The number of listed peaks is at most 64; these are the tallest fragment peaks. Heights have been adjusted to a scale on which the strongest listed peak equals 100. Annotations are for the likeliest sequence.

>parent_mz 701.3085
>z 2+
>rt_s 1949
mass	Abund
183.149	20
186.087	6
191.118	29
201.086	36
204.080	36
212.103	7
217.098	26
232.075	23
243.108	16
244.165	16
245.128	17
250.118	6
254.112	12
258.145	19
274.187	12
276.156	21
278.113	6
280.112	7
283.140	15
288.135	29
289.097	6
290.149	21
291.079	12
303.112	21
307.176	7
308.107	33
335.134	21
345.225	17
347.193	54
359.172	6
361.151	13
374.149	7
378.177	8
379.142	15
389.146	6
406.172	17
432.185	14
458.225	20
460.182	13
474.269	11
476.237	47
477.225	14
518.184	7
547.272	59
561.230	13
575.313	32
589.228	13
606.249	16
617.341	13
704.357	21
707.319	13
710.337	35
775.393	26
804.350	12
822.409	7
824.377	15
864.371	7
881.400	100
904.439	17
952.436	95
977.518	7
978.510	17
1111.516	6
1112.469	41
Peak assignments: y_8+ = 881.400, y_9+ = 952.436, y_5+ = 547.272, y_3+ = 347.193, y_4+ = 476.237, y_10+ = 1112.469, int C[Carbamidomethyl]A-CO = 204.080, int AE = 201.086, y_6+ = 710.337, int FC[Carbamidomethyl] = 308.107, int C[Carbamidomethyl]A = 232.075, b_3+ = 290.149, y_2+ = 276.156, int GNY = 335.134, y_4-H2O+ = 458.225, y_2-H2O+ = 258.145, int AGNY = 406.172, int AGN = 243.108, y_7+ = 824.377, int AFC[Carbamidomethyl] = 379.142, int FC[Carbamidomethyl]-CO = 280.112, y_8-NH3+ = 864.371, int C[Carbamidomethyl]AG = 289.097, int NY-CO = 250.118, int NY = 278.113
Candidate: AAFC[Carbamidomethyl]AGNYAEAEK
Match confidence: 99%
Other candidates: none close
Theoretical neutral mass: 1400.6031 Da
Error: -0.4 ppm
Explained intensity: 57%
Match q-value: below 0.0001
Precursor neutral mass: 1400.602 Da
Order not fixed by the main ion series: A1-F3, E12-K13

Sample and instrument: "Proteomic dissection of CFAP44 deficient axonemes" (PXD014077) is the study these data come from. Organism of origin: Leishmania mexicana MHOM/GT/2001/U1103. Sample details: strain: MHOM/GT/2001/U1103 Cas9 T7; material: flagellar skeletons (axonemes) of promastigotes; genotype: parental (Cas9 T7); extract: detergent- and salt-insoluble flagellar skeleton fraction. Cleaved with trypsin. Instrument: Q Exactive, HCD.